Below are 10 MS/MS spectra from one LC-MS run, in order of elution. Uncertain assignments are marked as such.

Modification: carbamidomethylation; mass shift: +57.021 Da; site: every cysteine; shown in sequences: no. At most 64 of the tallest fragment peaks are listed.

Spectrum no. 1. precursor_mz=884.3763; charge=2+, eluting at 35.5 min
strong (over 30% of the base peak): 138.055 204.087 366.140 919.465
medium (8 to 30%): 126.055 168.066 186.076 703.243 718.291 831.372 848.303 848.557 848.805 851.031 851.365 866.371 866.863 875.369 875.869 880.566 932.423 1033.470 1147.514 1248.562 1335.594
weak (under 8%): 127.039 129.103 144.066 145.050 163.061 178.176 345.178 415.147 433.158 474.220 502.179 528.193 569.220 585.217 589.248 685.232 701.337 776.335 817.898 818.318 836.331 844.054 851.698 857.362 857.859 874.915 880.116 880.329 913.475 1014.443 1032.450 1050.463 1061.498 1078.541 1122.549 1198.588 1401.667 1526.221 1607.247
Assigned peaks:
m/z 345.178: y3
m/z 474.220: y4
m/z 589.248: y5
m/z 718.291: y6
m/z 831.372: y7
m/z 932.423: y8
m/z 1033.470: y9
m/z 1147.514: y10
m/z 1248.562: y11
m/z 1335.594: y12
m/z 776.335: y14++
m/z 433.158: b4
m/z 836.331: b8
m/z 1050.463: b10
m/z 129.103: y1-H2O
m/z 415.147: b4-H2O
m/z 502.179: b5-H2O
m/z 818.318: b8-H2O
m/z 1032.450: b10-H2O
m/z 875.369: prec-H2O++
m/z 875.869: prec-NH3++
Leading candidate: ESSESTNTTIEDED(-18.01)TK
Chance of being right: 0.45
Lower-ranked matches: ESSESTNTTIEDEDT(-18.01)K [0.30]; ESSESTNTTIED(-18.01)EDTK [0.05]; ESSESTNTTIEDE(-18.01)DTK [0.05]
Positional isomers that this scan does not fully resolve.

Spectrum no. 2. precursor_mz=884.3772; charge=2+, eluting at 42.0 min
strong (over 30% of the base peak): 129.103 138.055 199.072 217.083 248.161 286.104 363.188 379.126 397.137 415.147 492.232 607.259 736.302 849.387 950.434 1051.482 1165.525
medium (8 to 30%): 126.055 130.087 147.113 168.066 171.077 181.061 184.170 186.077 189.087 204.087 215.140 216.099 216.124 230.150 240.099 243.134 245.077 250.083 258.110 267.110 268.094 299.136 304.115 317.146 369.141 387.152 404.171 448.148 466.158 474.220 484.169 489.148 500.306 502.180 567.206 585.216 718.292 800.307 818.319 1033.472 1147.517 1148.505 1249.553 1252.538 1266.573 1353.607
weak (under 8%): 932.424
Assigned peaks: -
Leading candidate: no peptide assigned

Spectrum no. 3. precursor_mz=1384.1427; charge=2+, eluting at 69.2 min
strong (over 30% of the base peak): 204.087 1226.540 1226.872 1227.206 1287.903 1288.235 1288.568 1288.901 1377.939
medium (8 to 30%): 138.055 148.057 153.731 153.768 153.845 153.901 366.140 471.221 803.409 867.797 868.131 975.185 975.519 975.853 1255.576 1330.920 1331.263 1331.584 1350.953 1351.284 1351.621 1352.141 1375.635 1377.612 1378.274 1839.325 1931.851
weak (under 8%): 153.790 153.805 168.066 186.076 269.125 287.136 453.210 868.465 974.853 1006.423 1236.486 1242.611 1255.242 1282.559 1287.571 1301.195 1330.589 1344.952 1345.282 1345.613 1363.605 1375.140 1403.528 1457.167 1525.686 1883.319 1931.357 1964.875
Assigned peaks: -
Leading candidate: no peptide assigned

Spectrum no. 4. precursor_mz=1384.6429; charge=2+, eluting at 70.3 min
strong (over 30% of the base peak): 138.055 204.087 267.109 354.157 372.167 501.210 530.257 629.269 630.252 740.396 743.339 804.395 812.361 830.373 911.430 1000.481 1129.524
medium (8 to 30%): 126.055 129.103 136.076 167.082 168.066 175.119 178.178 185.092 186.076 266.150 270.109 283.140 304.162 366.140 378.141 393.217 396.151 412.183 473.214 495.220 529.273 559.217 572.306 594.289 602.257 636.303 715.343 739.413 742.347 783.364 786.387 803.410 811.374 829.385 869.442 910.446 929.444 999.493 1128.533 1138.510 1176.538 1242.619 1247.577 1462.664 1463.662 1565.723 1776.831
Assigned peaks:
m/z 393.217: y3
m/z 636.303: y5
m/z 804.395: y7
m/z 372.167: b3
m/z 501.210: b4
m/z 630.252: b5
m/z 743.339: b6
m/z 830.373: b7
m/z 929.444: b8
m/z 1000.481: b9
m/z 1129.524: b10
m/z 1242.619: b11
m/z 129.103: y1-H2O
m/z 572.306: y5-CH4SO
m/z 740.396: y7-CH4SO
m/z 869.442: y8-CH4SO
m/z 1176.538: y10-CH4SO
m/z 1247.577: y11-CH4SO
m/z 1462.664: y13-CH4SO
m/z 811.374: y14-H2O++
m/z 354.157: b3-H2O
m/z 812.361: b7-H2O
m/z 911.430: b8-H2O
m/z 473.214: a4
m/z 602.257: a5
m/z 715.343: a6
m/z 267.109: int. HE
m/z 283.140: int. PAN
m/z 378.141: int. HEQ(+0.98)-H2O
m/z 396.151: int. HEQ(+0.98)
m/z 412.183: int. EPAN
m/z 559.217: int. YHEQ(+0.98)
m/z 136.076: imm. Y
m/z 1463.662: y13-CH4SO iso1
Leading candidate: AYHEQ(+0.98)LSVAEITNACFEPANQ(+0.98)M(+15.99)VK
Chance of being right: 0.80
Lower-ranked matches: AYHEQ(+0.98)LSVAEITNACFEPAN(+0.98)QM(+15.99)VK [0.10]
Positional isomers that this scan does not fully resolve.

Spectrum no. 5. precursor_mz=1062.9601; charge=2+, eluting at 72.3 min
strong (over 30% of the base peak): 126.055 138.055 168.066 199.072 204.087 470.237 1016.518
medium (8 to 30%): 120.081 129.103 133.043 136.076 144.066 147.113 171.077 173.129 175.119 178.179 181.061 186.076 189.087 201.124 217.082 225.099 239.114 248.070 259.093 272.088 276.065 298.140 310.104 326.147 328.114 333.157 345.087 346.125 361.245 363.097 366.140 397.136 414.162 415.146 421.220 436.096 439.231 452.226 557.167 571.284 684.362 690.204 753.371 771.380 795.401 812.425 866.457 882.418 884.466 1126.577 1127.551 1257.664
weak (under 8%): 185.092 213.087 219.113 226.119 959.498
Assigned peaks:
m/z 470.237: y5
m/z 571.284: y6
m/z 684.362: y7
m/z 812.425: y8
m/z 959.498: y9
m/z 1016.518: y10
m/z 1257.664: y12
m/z 217.082: b2
m/z 346.125: b3
m/z 452.226: y5-H2O
m/z 795.401: y8-NH3
m/z 1127.551: y11-NH3
m/z 199.072: b2-H2O
m/z 328.114: b3-H2O
m/z 415.146: b4-H2O
m/z 690.204: b6-H2O
m/z 189.087: a2
m/z 326.147: int. THS
m/z 333.157: int. QGF
m/z 345.087: int. SCD-H2O
m/z 363.097: int. SCD
m/z 436.096: int. CDC
m/z 439.231: int. LTHS
m/z 120.081: imm. F
m/z 133.043: imm. C(cam)
Leading candidate: ESESCDCLQGFQLTHSLGG
Chance of being right: 0.99
Molecular formula: C86H133N25O34S2 | Monoisotopic mass: 2123.8888 Da | Order not shown by the fragments: E1-S2, S4-C7, L8-Q9, H15-G19

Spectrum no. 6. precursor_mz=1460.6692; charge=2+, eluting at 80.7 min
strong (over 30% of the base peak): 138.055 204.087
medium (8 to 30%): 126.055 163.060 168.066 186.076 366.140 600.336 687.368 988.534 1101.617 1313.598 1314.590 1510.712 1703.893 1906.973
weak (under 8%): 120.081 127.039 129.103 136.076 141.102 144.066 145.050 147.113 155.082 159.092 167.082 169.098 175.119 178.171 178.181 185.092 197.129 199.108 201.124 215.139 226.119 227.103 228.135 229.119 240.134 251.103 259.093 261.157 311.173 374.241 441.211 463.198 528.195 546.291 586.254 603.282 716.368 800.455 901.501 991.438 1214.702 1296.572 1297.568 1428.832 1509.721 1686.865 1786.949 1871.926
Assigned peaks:
m/z 175.119: y1
m/z 546.291: y4
m/z 991.438: y9
m/z 1314.590: y12
m/z 1510.712: y14
m/z 1296.572: y12-H2O
m/z 1297.568: y12-NH3
m/z 120.081: imm. F
m/z 136.076: imm. Y
Leading candidate: LLSQEEGEYFN(+0.98)VPVPPEGSEGN(+0.98)EELR
Chance of being right: 0.20
Lower-ranked matches: LLSQEEGEYFNVPVPPEGSEGN(+0.98)EELR with an M+1 precursor [0.15]; LLSQ(+0.98)EEGEYFNVPVPPEGSEGN(+0.98)EELR [0.15]

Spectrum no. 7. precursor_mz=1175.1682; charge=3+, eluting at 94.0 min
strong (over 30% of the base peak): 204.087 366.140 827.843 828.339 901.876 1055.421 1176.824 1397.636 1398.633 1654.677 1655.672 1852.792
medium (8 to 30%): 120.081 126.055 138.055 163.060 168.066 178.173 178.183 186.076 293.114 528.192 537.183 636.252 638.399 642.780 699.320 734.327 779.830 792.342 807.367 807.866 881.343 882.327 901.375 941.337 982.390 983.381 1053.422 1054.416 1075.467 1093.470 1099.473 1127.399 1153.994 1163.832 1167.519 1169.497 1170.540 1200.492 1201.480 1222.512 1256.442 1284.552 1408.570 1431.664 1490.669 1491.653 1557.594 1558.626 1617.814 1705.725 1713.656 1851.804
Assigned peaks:
m/z 881.343: y8
m/z 982.390: y9
m/z 1053.422: y10
m/z 1200.492: y11
m/z 1654.677: y16
m/z 827.843: y16++
m/z 901.375: y17++
m/z 1099.473: b10-NH3
m/z 1284.552: b12-H2O
m/z 642.780: b12-H2O++
m/z 1397.636: b13-H2O
m/z 1398.633: b13-NH3
m/z 699.320: b13-H2O++
m/z 779.830: b14-NH3++
m/z 1705.725: b15-NH3
m/z 1851.804: b16-H2O
m/z 1852.792: b16-NH3
m/z 1153.994: b21-NH3++
m/z 1169.497: prec-NH3+++
m/z 120.081: imm. F
m/z 828.339: y16++ iso1
m/z 901.876: y17++ iso1
m/z 1655.672: y16 iso1
Leading candidate: QTFTGHESDIN(+0.98)AICFFPN(+0.98)GNAFATGSDDATCR
Chance of being right: 0.20
Lower-ranked matches: Q(+0.98)TFTGHESDINAICFFPN(+0.98)GNAFATGSDDATCR [0.20]; QTFTGHESDIN(+0.98)AICFFPNGN(+0.98)AFATGSDDATCR [0.05]; Q(+0.98)TFTGHESDINAICFFPNGN(+0.98)AFATGSDDATCR [0.05]
Positional isomers that this scan does not fully resolve.

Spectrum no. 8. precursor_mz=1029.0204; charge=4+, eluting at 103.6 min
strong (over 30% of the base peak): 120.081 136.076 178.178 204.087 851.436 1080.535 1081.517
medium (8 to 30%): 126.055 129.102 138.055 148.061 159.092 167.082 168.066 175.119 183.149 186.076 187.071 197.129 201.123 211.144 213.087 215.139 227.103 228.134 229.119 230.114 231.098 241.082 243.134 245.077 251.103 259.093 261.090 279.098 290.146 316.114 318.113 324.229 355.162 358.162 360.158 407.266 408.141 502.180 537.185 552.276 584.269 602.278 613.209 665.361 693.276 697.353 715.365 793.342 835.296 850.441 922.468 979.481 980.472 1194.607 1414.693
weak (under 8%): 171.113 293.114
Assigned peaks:
m/z 175.119: y1
m/z 290.146: y2
m/z 552.276: y4
m/z 665.361: y5
m/z 851.436: y7
m/z 980.472: y8
m/z 1081.517: y9
m/z 1194.607: y10
m/z 1414.693: y12
m/z 602.278: b6
m/z 715.365: b7
m/z 1080.535: b20++
m/z 355.162: b4-H2O
m/z 584.269: b6-H2O
m/z 697.353: b7-H2O
m/z 316.114: int. EGQ(+0.98)
m/z 324.229: int. IPI
m/z 136.076: imm. Y
Leading candidate: N(+0.98)GSITQIPILTMPNDDITHPIPDLTGYITEGQ(+0.98)IYVDR
Chance of being right: 0.85
Molecular formula: C182H286N44O62S | Monoisotopic mass: 4112.0300 Da | Order not shown by the fragments: N1-Q6, P8-P20, I21-T25, G26-Y27, G31-Q32, Y34-V35

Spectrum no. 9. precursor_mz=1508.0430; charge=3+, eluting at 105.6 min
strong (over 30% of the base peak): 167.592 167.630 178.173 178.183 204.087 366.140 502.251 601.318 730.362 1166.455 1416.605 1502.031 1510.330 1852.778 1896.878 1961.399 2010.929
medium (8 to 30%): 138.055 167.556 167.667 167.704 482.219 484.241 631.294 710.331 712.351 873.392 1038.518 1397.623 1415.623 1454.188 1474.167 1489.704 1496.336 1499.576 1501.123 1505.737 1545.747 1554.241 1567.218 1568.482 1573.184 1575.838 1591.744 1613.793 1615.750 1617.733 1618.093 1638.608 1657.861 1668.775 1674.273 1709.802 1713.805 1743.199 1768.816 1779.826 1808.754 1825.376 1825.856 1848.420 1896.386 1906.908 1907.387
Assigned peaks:
m/z 482.219: y3
m/z 710.331: y5
m/z 873.392: y6
m/z 1415.623: y11
m/z 1615.750: y13
m/z 1474.167: y24++
m/z 1567.218: y26++
m/z 1674.273: y28++
m/z 1709.802: y29++
m/z 1896.878: y32++
m/z 1961.399: y33++
m/z 2010.929: y34++
m/z 502.251: b5
m/z 601.318: b6
m/z 730.362: b7
m/z 1454.188: b26++
m/z 1554.241: b28++
m/z 1668.775: b30++
m/z 1768.816: b32++
m/z 1825.376: b33++
m/z 1906.908: b34++
m/z 1397.623: y11-H2O
m/z 484.241: b5-H2O
m/z 712.351: b7-H2O
m/z 1545.747: b28-NH3++
m/z 1502.031: prec-H2O+++
Leading candidate: VSDTVVEPYNATLSVHQ(+0.98)LVEN(+0.98)TDETYSIDNEALYDICFR
Chance of being right: 0.70

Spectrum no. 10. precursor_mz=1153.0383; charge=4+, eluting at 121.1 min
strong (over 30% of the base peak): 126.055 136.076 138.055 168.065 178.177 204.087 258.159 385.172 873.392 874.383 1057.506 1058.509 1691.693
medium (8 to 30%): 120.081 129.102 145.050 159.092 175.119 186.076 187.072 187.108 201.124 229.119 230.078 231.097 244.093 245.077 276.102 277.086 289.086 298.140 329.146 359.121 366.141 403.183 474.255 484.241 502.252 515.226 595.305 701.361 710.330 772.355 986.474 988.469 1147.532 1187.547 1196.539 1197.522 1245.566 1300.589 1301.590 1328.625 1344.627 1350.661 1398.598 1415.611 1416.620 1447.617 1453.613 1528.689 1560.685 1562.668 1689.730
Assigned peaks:
m/z 175.119: y1
m/z 595.305: y4
m/z 710.330: y5
m/z 873.392: y6
m/z 986.474: y7
m/z 1057.506: y8
m/z 1301.590: y10
m/z 1416.620: y11
m/z 1689.730: y13
m/z 187.108: b2
m/z 403.183: b4
m/z 502.252: b5
m/z 1398.598: y11-H2O
m/z 385.172: b4-H2O
m/z 484.241: b5-H2O
m/z 474.255: a5
m/z 120.081: imm. F
m/z 136.076: imm. Y
m/z 1058.509: y8 iso1
Leading candidate: VSDTVVEPYNATLSIHQLVENTDETYCIDN(+0.98)EALYDICFR with an M+1 precursor
Chance of being right: 0.40
Lower-ranked matches: VSDTVVEPYN(+0.98)ATLSIHQLVENTDETYCIDNEALYDICFR with an M+1 precursor [0.20]; VSDTVVEPYNATLSIHQ(+0.98)LVENTDETYCIDN(+0.98)EALYDICFR [0.10]; VSDTVVEPYN(+0.98)ATLSIHQLVENTDETYCIDN(+0.98)EALYDICFR [0.05]

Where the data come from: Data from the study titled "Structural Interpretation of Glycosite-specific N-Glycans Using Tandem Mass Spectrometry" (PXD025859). Proteins reduced (DTT), alkylated (iodoacetamide), trypsin digested twice, desalted on C18/HLB; intact glycopeptides enriched by Oasis MAX and/or ZIC-HILIC in different orders; some treated with exoglycosidases; LC-MS/MS on Orbitrap Fusion Lumos with stepped collision energy. The sample: organism: Mus musculus; material: brain; treatment: sialidase. Peptides were generated by digestion with trypsin. Instrument: Orbitrap Fusion Lumos, HCD.